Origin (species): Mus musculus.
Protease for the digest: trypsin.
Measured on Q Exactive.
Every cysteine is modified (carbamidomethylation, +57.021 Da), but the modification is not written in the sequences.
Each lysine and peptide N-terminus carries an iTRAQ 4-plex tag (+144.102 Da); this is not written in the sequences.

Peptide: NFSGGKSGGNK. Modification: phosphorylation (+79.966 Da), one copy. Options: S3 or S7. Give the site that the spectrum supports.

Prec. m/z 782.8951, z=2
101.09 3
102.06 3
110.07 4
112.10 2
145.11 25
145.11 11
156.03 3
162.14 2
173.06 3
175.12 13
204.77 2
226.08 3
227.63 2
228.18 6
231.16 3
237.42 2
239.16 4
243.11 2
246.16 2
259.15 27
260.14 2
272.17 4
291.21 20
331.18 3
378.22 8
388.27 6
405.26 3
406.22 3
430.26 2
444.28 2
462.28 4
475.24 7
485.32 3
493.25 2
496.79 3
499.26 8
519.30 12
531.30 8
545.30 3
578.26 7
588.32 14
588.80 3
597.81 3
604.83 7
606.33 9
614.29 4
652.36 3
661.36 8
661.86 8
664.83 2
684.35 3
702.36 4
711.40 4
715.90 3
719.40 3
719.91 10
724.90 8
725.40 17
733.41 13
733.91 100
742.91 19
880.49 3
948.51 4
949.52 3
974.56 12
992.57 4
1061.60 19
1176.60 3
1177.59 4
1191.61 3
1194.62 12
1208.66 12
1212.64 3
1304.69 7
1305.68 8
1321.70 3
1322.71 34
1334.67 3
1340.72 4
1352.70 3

A fit to y8^2+ at 496.79, y5 at 606.33 and y8 at 992.57 is obtained with S3 and not with S7. Result: site S3, NFS[+79.9663]GGKSGGNK.

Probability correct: 95%
Peak labels: 145.11: cleaved tag, 231.16: a1, 259.15: b1, 291.21: y1, 378.22: a2, 405.26: y2, 406.22: b2, 462.28: y3, 475.24: b3-98, 496.79: y8^2+, 519.30: y4, 531.30: y9-98^2+, 588.32: y5-18, 588.80: b10-98^2+, 604.83: y10-98^2+, 606.33: y5, 733.91: precursor-98^2+, 948.51: b7-98, 974.56: y8-18, 992.57: y8, 1061.60: y9-98, 1176.60: b10-98, 1208.66: y10-98